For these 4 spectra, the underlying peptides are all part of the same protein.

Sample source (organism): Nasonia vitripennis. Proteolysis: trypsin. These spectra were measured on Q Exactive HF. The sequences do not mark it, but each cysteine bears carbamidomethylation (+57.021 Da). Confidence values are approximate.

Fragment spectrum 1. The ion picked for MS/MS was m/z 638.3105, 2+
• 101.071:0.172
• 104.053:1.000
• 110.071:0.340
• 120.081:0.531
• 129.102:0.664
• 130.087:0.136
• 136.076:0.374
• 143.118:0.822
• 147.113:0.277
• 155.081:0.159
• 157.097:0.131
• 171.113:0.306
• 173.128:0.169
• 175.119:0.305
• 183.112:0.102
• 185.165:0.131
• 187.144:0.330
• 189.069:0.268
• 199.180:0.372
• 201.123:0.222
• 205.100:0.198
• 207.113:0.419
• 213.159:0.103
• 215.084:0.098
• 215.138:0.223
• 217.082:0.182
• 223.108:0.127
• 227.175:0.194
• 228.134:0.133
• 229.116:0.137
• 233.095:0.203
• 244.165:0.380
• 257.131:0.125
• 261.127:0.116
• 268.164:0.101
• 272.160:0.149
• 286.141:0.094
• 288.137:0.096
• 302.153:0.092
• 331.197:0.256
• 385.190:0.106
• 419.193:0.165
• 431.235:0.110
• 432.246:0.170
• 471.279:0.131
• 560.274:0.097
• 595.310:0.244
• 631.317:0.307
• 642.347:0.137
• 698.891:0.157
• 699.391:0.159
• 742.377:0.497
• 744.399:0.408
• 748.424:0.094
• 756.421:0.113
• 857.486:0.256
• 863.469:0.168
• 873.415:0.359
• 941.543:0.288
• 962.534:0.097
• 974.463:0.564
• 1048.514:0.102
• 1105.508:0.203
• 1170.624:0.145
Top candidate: GLMTMFYTSPK
Match confidence: 99%
Peaks accounted for:
104.05 → immonium M
120.08 → immonium F
129.10 → y1-H2O
130.09 → y1-NH3
136.08 → immonium Y
143.12 → a2
147.11 → y1
171.11 → b2
205.10 → int MT-CO
215.08 → int MT-H2O
233.10 → int MT
244.17 → y2
286.14 → int TSP
302.15 → b3
331.20 → y3
385.19 → b4-H2O
432.25 → y4
595.31 → y5
742.38 → y6
873.42 → y7
974.46 → y8
1105.51 → y9

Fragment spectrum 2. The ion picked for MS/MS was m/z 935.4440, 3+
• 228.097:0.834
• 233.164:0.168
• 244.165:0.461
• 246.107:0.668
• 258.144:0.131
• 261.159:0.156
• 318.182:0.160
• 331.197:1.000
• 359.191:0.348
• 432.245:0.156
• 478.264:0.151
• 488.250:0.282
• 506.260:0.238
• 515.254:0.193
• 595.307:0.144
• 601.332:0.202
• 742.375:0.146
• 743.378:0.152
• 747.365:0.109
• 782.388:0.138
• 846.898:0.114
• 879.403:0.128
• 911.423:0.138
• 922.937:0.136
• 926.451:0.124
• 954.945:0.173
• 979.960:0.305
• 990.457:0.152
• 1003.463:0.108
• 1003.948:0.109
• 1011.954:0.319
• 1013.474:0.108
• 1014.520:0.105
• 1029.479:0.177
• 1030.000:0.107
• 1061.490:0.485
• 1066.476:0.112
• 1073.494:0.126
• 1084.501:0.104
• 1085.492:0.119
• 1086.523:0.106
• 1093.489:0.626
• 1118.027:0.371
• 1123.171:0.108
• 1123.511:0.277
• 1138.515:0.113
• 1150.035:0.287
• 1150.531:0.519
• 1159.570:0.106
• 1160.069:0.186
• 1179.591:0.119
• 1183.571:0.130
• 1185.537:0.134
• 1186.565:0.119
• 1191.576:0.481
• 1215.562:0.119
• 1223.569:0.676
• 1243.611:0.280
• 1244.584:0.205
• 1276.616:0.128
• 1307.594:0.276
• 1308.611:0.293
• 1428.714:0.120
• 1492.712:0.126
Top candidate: TSGIFLYNSEEAGKGLM(+15.99)TM(+15.99)FYTSPK
Match confidence: 99%
Peaks accounted for:
228.10 → b3-H2O
233.16 → int IF-CO
244.17 → y2
246.11 → b3
258.14 → int SGI
261.16 → int IF
318.18 → int GIF
331.20 → y3
359.19 → b4
432.25 → y4
478.26 → a5
488.25 → b5-H2O
506.26 → b5
595.31 → y5
601.33 → b6-H2O
742.38 → y6
782.39 → y14 2+
846.90 → y15 2+
911.42 → y16 2+
922.94 → y17-CH4SO 2+
954.95 → y17 2+
979.96 → y18-CH4SO 2+
990.46 → y8
1011.95 → y18 2+
1061.49 → y19-CH4SO 2+
1073.49 → y9-CH4SO
1093.49 → y19 2+
1118.03 → y20-CH4SO 2+
1150.04 → y20 2+
1150.53 → y20 2+ isotope
1223.57 → y21 2+
1276.62 → y23-CH4SO 2+
1307.59 → y11
1308.61 → y23 2+
1428.71 → y13-CH4SO
1492.71 → y13

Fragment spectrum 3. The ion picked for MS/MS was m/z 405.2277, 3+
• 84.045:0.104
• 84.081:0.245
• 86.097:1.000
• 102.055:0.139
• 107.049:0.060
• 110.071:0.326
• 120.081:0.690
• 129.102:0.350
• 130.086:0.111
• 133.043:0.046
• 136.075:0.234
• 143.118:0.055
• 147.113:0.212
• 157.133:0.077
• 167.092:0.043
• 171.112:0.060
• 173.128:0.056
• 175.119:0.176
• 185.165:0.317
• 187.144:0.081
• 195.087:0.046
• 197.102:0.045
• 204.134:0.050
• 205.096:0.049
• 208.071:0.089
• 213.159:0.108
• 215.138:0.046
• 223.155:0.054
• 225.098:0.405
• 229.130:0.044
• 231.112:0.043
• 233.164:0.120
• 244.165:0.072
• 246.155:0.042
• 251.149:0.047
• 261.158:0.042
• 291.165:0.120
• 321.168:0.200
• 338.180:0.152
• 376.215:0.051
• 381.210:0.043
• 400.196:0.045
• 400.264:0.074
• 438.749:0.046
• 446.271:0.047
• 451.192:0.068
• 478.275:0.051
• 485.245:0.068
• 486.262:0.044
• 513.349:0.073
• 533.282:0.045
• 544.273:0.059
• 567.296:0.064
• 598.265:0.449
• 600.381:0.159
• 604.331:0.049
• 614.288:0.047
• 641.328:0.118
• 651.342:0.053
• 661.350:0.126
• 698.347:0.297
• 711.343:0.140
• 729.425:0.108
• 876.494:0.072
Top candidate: SHIFESLRPK
Match confidence: 99%
Peaks accounted for:
84.05 → immonium E-H2O
84.08 → immonium K-NH3
86.10 → immonium L/I
102.06 → immonium E
110.07 → immonium H
120.08 → immonium F
129.10 → y1-H2O
130.09 → y1-NH3
147.11 → y1
197.10 → a2
223.16 → int HI-CO
225.10 → b2
233.16 → int IF-CO
244.17 → y2
251.15 → int HI
261.16 → int IF
338.18 → b3
376.22 → y9 3+
400.26 → y3
438.75 → y7 2+
485.25 → b4
486.26 → int ESLR
513.35 → y4
600.38 → y5
614.29 → b5
729.43 → y6
876.49 → y7
Probable second peptide in the scan: VLFCSGK [z=2] - y2 204.13, b2 213.16, y3 291.17, y4 451.19, y5 598.27, y6 711.34

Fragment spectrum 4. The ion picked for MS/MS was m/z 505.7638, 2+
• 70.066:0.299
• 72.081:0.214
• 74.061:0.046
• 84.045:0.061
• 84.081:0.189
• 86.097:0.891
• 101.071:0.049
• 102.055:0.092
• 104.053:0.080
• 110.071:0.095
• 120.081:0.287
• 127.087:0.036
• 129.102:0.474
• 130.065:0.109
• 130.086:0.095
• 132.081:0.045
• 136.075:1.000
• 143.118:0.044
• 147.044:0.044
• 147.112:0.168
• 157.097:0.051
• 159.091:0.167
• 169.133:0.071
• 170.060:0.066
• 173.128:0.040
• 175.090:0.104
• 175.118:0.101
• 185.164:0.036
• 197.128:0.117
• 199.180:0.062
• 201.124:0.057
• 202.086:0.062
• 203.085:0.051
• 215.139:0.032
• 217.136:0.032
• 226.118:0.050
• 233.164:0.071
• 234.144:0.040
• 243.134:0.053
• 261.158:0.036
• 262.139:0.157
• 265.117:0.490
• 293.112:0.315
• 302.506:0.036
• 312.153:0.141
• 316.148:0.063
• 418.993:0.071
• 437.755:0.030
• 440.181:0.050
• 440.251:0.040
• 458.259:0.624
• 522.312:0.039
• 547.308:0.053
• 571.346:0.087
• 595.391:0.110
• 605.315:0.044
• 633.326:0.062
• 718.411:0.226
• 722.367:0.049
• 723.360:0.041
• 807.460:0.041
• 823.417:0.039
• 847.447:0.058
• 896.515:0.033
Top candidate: YEFLPVDK
Match confidence: 99%
Peaks accounted for:
70.07 → immonium P
72.08 → immonium V
84.05 → immonium E-H2O
84.08 → immonium K-NH3
86.10 → immonium L/I
102.06 → immonium E
120.08 → immonium F
129.10 → y1-H2O
130.09 → y1-NH3
136.08 → immonium Y
147.11 → y1
169.13 → int PV-CO
197.13 → int PV
233.16 → int FL-CO
261.16 → int FL
262.14 → y2
265.12 → a2
293.11 → b2
312.15 → int PVD
440.18 → b3
440.25 → y4-H2O
458.26 → y4
571.35 → y5
718.41 → y6
847.45 → y7

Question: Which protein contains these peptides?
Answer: CUB domain-containing protein (100123346, A0A7M7G9Y2).

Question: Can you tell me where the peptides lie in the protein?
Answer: SHIFESLRPK (35-44), TSGIFLYNSEEAGKGLMTMFYTSPK (116-140), GLMTMFYTSPK (130-140), YEFLPVDK (178-185).

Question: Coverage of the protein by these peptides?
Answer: In residues: 43 of 194, or 22%.